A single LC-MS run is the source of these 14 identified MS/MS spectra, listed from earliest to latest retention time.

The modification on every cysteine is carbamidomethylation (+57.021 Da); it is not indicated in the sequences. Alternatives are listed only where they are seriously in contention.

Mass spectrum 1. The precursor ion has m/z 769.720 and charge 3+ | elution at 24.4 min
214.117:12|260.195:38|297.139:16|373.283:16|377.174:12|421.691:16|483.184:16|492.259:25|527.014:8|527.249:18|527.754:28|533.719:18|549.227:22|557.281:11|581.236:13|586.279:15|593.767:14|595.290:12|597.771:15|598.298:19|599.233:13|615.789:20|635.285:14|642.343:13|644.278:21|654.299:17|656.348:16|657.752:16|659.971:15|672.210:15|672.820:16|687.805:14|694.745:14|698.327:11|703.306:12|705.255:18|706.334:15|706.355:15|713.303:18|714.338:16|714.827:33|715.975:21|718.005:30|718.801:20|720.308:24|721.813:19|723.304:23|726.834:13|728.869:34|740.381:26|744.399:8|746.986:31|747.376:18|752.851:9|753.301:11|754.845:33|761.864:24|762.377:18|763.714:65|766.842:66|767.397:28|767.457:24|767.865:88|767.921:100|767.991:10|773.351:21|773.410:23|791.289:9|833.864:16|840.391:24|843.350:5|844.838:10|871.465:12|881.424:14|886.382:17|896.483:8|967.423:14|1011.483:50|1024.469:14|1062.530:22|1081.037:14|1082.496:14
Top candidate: LATTDEHKEAVESEHQEILK
Chance of being right: 90%
Alternative assignments: nothing close
Bonds covered: 8 of 19 | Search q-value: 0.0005 | Measured neutral mass: 2306.138 Da
Peak assignments:
- 260.195: y_2
- 373.283: y_3
- 492.259: y_8^2+
- 598.298: b_11^2+
- 654.299: b_12-NH3^2+
- 706.334: b_13^2+
- 706.355: y_12^2+
- 761.864: b_14-H2O^2+
- 763.714: precursor-H2O^3+
- 896.483: y_7
- 1011.483: y_17^2+
- 1024.469: b_18^2+
- 1081.037: b_19^2+

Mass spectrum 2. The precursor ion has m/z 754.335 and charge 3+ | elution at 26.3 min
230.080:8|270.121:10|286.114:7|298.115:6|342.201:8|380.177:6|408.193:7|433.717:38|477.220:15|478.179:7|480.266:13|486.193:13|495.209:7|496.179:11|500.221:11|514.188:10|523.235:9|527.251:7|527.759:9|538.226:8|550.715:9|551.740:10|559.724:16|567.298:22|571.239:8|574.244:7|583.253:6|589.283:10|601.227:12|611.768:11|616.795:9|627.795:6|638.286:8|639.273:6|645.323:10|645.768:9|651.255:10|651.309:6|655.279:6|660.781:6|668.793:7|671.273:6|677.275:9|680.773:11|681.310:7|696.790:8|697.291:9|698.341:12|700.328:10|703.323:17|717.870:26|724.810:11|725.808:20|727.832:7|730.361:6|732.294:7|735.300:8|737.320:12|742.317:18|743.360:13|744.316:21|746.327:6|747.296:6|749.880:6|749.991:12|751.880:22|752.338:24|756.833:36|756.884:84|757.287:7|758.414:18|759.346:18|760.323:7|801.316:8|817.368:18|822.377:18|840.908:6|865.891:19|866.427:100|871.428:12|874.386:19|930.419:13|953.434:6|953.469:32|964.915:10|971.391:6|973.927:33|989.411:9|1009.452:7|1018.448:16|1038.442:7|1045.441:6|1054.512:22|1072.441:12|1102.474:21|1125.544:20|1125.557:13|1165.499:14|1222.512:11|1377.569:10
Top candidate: QWSESSNSTEATSPAMSPAHR
Chance of being right: 99%
Alternative assignments: nothing close
Bonds covered: 12 of 20 | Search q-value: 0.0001 | Measured neutral mass: 2259.983 Da
Peak assignments:
- 298.115: b_2-NH3
- 433.717: y_8^2+
- 480.266: y_4
- 514.188: b_4-NH3
- 527.759: y_10^2+
- 567.298: y_5
- 601.227: b_5-NH3
- 627.795: y_12^2+
- 681.310: y_6-NH3
- 698.341: y_6
- 752.338: y_7-NH3
- 801.316: b_7-H2O
- 822.377: y_16^2+
- 865.891: y_17^2+
- 866.427: y_8
- 930.419: y_18^2+
- 953.469: y_9
- 964.915: y_19-H2O^2+
- 973.927: y_19^2+
- 989.411: b_9-H2O
- 1054.512: y_10
- 1125.544: y_11
- 1377.569: b_13-H2O

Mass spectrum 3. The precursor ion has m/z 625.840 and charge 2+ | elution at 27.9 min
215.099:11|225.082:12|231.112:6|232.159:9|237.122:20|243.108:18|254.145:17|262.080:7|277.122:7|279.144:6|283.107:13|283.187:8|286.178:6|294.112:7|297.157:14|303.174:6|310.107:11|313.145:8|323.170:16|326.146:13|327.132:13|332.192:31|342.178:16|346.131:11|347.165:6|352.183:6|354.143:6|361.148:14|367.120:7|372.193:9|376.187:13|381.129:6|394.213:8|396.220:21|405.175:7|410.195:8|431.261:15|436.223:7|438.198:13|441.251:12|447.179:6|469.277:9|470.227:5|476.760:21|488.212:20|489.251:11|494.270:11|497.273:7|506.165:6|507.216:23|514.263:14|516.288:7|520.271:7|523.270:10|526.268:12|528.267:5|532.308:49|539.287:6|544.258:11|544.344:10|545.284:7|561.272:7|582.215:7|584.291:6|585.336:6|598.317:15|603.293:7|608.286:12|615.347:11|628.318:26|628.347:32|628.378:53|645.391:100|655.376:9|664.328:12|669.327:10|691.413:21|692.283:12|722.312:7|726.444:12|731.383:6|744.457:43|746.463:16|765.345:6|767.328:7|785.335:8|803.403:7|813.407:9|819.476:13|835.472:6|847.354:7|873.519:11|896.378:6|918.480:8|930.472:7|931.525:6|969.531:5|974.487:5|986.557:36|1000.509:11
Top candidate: YTNQVLTVGQK
Chance of being right: 99%
Alternative assignments: nothing close
Bonds covered: 6 of 10 | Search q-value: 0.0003 | Measured neutral mass: 1249.665 Da
Peak assignments:
- 237.122: a_2
- 332.192: y_3
- 342.178: int NQV
- 361.148: b_3-H2O
- 431.261: y_4
- 507.216: b_4
- 532.308: y_5
- 645.391: y_6
- 726.444: y_7-H2O
- 744.457: y_7
- 969.531: y_9-NH3
- 986.557: y_9

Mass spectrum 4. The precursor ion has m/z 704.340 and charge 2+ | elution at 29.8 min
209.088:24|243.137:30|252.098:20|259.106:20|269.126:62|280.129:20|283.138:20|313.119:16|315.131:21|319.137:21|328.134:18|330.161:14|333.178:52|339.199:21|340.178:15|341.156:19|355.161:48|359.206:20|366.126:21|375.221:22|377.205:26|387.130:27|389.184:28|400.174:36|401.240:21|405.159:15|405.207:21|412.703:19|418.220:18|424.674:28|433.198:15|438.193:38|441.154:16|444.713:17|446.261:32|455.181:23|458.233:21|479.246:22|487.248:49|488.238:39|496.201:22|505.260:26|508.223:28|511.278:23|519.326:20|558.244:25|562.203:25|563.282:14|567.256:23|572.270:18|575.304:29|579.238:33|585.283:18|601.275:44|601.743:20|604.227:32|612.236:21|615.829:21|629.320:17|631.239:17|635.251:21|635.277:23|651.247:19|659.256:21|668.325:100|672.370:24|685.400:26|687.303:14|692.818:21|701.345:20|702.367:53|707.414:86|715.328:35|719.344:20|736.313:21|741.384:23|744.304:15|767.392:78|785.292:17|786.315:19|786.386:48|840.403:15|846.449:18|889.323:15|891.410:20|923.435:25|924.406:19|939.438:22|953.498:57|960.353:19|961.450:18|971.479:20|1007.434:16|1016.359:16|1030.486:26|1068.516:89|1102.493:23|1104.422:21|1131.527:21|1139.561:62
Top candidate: NLQESFNEIGEK
Chance of being right: 90%
Alternative assignments: nothing close
Bonds covered: 6 of 11 | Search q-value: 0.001 | Measured neutral mass: 1406.665 Da
Peak assignments:
- 333.178: y_3
- 446.261: y_4
- 572.270: b_5
- 575.304: y_5
- 719.344: b_6
- 923.435: y_8

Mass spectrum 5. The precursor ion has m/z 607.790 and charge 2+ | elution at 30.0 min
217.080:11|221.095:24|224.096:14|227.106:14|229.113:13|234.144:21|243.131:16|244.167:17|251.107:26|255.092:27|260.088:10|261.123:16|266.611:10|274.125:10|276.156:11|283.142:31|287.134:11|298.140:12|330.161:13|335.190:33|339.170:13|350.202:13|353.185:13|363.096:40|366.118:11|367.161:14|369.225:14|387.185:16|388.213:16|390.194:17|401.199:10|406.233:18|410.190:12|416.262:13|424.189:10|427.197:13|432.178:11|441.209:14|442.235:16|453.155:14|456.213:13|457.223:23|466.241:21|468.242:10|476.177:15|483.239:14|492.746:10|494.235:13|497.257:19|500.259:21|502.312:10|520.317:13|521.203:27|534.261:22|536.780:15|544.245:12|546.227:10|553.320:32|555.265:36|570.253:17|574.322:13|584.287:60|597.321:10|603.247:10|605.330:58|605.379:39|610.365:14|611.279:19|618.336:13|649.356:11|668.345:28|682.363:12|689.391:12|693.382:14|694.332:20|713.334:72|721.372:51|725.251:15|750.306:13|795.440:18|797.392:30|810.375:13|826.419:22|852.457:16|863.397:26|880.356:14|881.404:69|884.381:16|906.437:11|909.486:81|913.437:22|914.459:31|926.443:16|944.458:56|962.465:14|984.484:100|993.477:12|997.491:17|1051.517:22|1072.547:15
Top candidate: YGICSDIATSK
Chance of being right: 90%
Alternative assignments: nothing close
Bonds covered: 7 of 10 | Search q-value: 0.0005 | Measured neutral mass: 1213.565 Da
Peak assignments:
- 221.095: b_2
- 234.144: y_2
- 335.190: y_3
- 388.213: y_4-H2O
- 406.233: y_4
- 441.209: y_8^2+
- 721.372: y_7
- 863.397: y_8-H2O
- 881.404: y_8
- 1051.517: y_10

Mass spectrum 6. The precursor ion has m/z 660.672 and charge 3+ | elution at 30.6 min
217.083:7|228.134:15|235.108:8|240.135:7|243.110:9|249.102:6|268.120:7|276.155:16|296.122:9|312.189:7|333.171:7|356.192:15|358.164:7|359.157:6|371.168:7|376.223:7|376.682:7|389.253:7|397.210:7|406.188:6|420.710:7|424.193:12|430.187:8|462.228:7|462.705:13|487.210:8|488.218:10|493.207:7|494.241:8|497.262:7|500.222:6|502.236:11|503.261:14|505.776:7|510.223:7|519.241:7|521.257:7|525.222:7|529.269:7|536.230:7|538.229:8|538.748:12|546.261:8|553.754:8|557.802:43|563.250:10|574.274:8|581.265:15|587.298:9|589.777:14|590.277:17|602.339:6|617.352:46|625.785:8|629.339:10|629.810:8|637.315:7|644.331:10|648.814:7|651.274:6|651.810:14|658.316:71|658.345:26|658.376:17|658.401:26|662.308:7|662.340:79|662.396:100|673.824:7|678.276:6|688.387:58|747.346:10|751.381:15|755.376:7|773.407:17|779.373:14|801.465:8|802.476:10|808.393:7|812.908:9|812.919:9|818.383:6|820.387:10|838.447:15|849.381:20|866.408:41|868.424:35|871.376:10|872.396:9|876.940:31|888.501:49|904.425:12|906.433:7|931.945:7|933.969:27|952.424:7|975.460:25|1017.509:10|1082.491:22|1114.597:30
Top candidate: LNQSQHASPESLAIEVEK
Chance of being right: 99%
Alternative assignments: nothing close
Bonds covered: 10 of 17 | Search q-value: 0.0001 | Measured neutral mass: 1978.994 Da
Peak assignments:
- 228.134: b_2
- 276.155: y_2
- 356.192: b_3
- 424.193: int SQHA
- 557.802: y_10^2+
- 581.265: b_11-H2O^2+
- 590.277: b_11^2+
- 617.352: y_5
- 673.824: b_13-NH3^2+
- 688.387: y_6
- 751.381: a_7
- 779.373: b_7
- 801.465: y_7
- 812.908: y_15^2+
- 849.381: b_8-NH3
- 866.408: b_8
- 868.424: y_16-NH3^2+
- 876.940: y_16^2+
- 888.501: y_8
- 933.969: y_17^2+
- 1114.597: y_10

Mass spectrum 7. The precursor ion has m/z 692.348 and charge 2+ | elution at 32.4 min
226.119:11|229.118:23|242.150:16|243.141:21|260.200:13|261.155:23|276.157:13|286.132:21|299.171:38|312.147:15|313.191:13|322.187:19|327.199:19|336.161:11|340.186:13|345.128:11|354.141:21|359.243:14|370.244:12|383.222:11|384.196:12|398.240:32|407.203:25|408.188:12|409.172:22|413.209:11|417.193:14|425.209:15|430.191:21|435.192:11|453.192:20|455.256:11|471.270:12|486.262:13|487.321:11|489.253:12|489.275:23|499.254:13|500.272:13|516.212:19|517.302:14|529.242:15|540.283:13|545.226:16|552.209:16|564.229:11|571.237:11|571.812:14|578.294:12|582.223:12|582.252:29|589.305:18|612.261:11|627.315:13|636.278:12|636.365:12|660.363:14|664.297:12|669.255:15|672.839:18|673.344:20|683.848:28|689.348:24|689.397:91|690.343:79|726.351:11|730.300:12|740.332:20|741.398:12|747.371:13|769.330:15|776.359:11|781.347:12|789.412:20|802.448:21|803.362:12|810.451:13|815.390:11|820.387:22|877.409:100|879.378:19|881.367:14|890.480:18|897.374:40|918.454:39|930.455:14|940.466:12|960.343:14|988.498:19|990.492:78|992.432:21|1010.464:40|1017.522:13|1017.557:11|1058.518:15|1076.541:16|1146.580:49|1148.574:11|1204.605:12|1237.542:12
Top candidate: EVSHEWELINK
Chance of being right: 90%
Alternative assignments: nothing close
Bonds covered: 5 of 10 | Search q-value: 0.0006 | Measured neutral mass: 1382.681 Da
Peak assignments:
- 229.118: b_2
- 261.155: y_2
- 487.321: y_4
- 578.294: y_9^2+
- 582.252: b_5
- 802.448: y_6
- 897.374: b_7
- 1010.464: b_8

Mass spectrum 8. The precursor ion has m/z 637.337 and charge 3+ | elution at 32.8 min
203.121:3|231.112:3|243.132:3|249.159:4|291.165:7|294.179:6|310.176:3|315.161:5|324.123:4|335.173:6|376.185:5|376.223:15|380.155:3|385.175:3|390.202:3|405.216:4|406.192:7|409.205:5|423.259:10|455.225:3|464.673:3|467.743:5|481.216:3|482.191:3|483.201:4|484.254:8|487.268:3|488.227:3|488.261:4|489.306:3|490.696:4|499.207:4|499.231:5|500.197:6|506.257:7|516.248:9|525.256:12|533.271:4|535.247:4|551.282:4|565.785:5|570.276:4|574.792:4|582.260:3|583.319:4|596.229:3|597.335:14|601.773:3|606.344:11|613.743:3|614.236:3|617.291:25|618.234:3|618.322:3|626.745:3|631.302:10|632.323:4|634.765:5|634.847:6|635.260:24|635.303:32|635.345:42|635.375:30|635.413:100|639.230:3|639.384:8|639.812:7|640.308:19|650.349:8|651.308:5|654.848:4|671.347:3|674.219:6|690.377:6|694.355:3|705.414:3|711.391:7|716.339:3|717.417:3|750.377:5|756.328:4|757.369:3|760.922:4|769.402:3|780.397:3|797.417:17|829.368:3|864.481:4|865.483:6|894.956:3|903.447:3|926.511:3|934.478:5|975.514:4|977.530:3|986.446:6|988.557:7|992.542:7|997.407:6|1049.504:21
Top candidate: TSNSVLDPAVHVQINSTK
Chance of being right: 90%
Alternative assignments: nothing close
Bonds covered: 6 of 17 | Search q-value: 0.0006 | Measured neutral mass: 1908.989 Da
Peak assignments:
- 597.335: y_11^2+
- 654.848: y_12^2+
- 690.377: y_6
- 711.391: y_13^2+
- 760.922: y_14^2+
- 926.511: y_8

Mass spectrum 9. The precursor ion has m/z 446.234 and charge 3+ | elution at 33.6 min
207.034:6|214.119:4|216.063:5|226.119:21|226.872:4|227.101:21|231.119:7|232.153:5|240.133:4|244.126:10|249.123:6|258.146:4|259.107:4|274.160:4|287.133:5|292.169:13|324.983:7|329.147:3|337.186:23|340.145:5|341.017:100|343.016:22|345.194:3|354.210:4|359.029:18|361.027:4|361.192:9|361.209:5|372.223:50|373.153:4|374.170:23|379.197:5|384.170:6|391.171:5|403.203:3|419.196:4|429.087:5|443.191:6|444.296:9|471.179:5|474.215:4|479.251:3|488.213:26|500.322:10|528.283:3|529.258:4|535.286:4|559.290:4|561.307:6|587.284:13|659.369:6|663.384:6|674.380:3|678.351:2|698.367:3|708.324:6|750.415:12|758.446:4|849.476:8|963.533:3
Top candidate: LMENVASIFQGK
Chance of being right: 90%
Alternative assignments: nothing close
Bonds covered: 4 of 11 | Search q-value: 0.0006 | Measured neutral mass: 1335.680 Da
Peak assignments:
- 240.133: y_4^2+
- 374.170: b_3
- 471.179: b_4-NH3
- 479.251: y_4
- 488.213: b_4
- 559.290: a_5
- 587.284: b_5
- 750.415: y_7
- 849.476: y_8
- 963.533: y_9

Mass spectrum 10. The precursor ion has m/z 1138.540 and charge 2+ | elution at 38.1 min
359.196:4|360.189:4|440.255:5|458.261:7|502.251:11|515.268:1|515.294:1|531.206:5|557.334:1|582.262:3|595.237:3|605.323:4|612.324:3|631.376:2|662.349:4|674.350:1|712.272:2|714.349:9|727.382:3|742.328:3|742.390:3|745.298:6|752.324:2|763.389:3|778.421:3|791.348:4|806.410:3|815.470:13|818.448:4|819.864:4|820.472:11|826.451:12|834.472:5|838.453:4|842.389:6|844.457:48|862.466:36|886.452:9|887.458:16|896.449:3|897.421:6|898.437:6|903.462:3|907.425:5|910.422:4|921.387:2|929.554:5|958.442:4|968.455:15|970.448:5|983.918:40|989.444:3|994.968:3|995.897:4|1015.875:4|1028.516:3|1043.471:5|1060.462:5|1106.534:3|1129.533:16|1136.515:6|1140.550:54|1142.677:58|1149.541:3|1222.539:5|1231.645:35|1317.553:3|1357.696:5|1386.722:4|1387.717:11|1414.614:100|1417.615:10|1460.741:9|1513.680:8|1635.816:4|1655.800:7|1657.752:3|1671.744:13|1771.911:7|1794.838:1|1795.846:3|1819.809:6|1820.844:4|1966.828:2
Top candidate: STVAVFGTVPQEAM[Oxidation]EPNPEEK
Chance of being right: 99%
Alternative assignments: nothing close
Bonds covered: 11 of 20 | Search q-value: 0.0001 | Measured neutral mass: 2275.065 Da
Peak assignments:
- 359.196: b_4
- 440.255: b_5-H2O
- 458.261: b_5
- 502.251: y_4
- 605.323: b_6
- 662.349: b_7
- 763.389: b_8
- 834.472: a_9
- 842.389: y_7
- 844.457: b_9-H2O
- 862.466: b_9
- 994.968: y_18^2+
- 1060.462: y_9
- 1106.534: precursor-CH4SO^2+
- 1129.533: precursor-H2O^2+
- 1317.553: y_11
- 1414.614: y_12
- 1513.680: y_13
- 1671.744: y_15

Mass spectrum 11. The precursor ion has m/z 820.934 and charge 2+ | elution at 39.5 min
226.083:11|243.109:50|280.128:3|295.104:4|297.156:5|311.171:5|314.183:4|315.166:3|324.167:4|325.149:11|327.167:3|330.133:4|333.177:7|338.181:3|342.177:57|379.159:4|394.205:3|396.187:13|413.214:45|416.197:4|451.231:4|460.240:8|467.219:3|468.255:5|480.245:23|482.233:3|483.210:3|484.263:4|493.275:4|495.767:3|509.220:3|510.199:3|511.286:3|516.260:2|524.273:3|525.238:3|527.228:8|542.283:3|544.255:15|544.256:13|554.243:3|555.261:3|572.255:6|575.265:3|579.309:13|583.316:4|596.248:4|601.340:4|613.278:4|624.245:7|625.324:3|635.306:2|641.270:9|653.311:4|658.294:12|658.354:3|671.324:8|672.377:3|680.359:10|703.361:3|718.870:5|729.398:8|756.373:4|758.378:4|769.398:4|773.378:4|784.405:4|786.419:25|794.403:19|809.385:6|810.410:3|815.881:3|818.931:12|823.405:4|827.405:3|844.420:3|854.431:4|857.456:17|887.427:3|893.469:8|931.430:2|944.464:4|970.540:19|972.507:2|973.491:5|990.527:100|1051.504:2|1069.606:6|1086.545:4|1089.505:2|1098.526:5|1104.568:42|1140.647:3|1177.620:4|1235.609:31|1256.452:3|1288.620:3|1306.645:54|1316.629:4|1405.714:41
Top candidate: ELEEAVLAGGAAANAVR
Chance of being right: 90%
Alternative assignments: nothing close
Bonds covered: 8 of 16 | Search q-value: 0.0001 | Measured neutral mass: 1639.853 Da
Peak assignments:
- 483.210: b_4-H2O
- 544.256: a_5
- 554.243: b_5-H2O
- 572.255: b_5
- 601.340: y_6
- 653.311: b_6-H2O
- 671.324: b_6
- 672.377: y_7
- 729.398: y_8
- 769.398: y_9-NH3
- 784.405: b_7
- 786.419: y_9
- 857.456: y_10
- 970.540: y_11
- 1069.606: y_12
- 1140.647: y_13

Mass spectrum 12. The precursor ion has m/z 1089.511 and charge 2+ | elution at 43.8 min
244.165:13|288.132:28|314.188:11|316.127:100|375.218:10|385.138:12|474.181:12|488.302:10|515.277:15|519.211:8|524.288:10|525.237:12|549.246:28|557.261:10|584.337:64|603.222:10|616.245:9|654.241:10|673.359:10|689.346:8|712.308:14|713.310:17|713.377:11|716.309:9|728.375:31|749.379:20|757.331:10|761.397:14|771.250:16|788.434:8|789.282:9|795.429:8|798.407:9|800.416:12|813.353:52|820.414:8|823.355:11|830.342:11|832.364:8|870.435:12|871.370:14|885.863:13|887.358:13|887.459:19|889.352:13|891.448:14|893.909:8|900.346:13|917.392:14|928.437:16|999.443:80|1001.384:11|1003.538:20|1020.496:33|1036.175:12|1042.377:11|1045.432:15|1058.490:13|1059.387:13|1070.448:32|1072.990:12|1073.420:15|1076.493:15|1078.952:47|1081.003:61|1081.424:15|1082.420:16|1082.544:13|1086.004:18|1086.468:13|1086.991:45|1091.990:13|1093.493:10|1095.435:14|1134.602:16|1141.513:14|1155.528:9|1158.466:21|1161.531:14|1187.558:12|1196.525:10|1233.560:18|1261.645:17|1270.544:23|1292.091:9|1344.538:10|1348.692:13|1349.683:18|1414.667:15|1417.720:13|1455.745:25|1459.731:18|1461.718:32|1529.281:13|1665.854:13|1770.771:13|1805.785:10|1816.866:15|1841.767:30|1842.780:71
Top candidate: GASEEELNSQIEAACTLVEK
Chance of being right: 99%
Alternative assignments: nothing close
Bonds covered: 12 of 19 | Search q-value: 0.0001 | Measured neutral mass: 2177.007 Da
Peak assignments:
- 375.218: y_3
- 474.181: b_5
- 488.302: y_4
- 603.222: b_6
- 716.309: b_7
- 749.379: y_6
- 820.414: y_7
- 830.342: b_8
- 891.448: y_8
- 900.346: b_9-NH3
- 917.392: b_9
- 1020.496: y_9
- 1045.432: b_10
- 1081.003: precursor-NH3^2+
- 1141.513: b_11-NH3
- 1261.645: y_11
- 1270.544: b_12-NH3
- 1348.692: y_12
- 1816.866: y_16-NH3

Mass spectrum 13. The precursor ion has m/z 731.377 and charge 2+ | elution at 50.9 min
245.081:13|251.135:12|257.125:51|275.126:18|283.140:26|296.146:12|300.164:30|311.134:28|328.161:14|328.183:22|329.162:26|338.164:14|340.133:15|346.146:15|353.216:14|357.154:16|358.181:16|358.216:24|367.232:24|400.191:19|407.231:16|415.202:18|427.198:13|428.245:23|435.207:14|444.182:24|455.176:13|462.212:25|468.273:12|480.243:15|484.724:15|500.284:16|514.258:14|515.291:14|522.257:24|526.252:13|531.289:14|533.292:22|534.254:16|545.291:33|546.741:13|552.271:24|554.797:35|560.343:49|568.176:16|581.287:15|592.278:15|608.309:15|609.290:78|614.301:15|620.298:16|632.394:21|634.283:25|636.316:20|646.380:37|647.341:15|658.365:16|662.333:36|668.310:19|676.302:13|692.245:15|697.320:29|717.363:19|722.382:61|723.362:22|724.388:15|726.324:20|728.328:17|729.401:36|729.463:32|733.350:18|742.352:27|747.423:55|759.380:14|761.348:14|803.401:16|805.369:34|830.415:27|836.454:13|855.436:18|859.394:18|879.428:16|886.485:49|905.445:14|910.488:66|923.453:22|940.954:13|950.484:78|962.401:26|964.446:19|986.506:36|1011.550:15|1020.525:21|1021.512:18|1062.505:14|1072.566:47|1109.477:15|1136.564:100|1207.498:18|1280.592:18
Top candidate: [Gln->pyro-Glu]-QEIPTYTLADISK
Chance of being right: 99%
Alternative assignments: nothing close
Bonds covered: 6 of 12 | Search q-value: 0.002 | Measured neutral mass: 1460.739 Da
Peak assignments:
- 533.292: y_5
- 534.254: b_5-H2O
- 552.271: b_5
- 554.797: y_10^2+
- 646.380: y_6
- 697.320: b_6-H2O
- 722.382: precursor-H2O^2+
- 747.423: y_7
- 910.488: y_8
- 1011.550: y_9

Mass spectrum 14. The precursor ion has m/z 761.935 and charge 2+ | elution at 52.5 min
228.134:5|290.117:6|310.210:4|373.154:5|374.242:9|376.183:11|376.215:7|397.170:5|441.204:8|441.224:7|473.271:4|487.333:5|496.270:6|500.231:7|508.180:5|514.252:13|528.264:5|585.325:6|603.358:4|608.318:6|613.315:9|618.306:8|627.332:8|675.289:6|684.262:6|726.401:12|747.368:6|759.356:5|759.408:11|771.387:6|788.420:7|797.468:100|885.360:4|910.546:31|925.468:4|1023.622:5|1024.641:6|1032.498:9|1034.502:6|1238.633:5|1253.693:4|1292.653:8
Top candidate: AVVDDILPPAFLPR
Chance of being right: 90%
Alternative assignments: nothing close
Bonds covered: 5 of 13 | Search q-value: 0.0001 | Measured neutral mass: 1521.855 Da
Peak assignments:
- 500.231: b_5
- 585.325: a_6
- 603.358: y_5
- 613.315: b_6
- 726.401: b_7
- 797.468: y_7
- 910.546: y_8
- 1023.622: y_9
- 1253.693: y_11

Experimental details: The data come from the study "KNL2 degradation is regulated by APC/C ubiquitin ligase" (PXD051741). Sample species: Arabidopsis thaliana. The study asks how the kinetochore protein KNL2 is degraded in Arabidopsis and tests the role of the APC/C ubiquitin ligase. Tagged KNL2 was affinity-purified from Arabidopsis suspension cells, and the co-purified proteins were identified by gel-based LC-MS/MS to find interaction partners, including ubiquitin-pathway proteins. The digestion used trypsin. These spectra were measured on maXis.